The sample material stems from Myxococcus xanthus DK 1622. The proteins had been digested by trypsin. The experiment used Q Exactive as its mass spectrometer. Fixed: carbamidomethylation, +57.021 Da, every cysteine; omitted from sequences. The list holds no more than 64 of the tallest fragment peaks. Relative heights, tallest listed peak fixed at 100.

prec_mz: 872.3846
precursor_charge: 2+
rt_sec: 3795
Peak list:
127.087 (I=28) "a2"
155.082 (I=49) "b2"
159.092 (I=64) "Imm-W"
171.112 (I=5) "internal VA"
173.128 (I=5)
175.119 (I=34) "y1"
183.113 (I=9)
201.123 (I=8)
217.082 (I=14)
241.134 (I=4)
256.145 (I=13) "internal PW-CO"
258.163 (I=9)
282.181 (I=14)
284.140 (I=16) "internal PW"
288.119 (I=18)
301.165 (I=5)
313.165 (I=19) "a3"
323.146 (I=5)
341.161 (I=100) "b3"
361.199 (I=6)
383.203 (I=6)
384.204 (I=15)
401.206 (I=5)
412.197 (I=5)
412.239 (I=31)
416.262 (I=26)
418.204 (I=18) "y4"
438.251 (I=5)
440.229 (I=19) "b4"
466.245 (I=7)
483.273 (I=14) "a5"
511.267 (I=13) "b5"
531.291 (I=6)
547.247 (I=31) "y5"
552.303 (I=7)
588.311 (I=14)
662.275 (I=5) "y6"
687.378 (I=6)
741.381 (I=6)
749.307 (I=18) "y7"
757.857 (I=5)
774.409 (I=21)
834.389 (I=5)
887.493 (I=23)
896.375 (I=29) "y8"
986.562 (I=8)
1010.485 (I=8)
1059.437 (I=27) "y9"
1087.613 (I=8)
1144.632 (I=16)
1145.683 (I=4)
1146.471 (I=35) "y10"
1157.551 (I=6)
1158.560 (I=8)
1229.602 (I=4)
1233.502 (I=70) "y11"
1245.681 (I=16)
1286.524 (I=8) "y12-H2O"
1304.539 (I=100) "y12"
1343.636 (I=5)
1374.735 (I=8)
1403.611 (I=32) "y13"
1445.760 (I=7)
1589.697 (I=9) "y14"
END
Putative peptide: GPWVASSYFSDEGADR
Reliability: 99%
Lower-ranked matches: none
Chemical formula: C77H106N20O27
Explained intensity: 66%
Protein: Medium-chain fatty acid--CoA ligase (alkK, Q1CYM5)
Residues the ladder does not order: G1-P2, G13-D15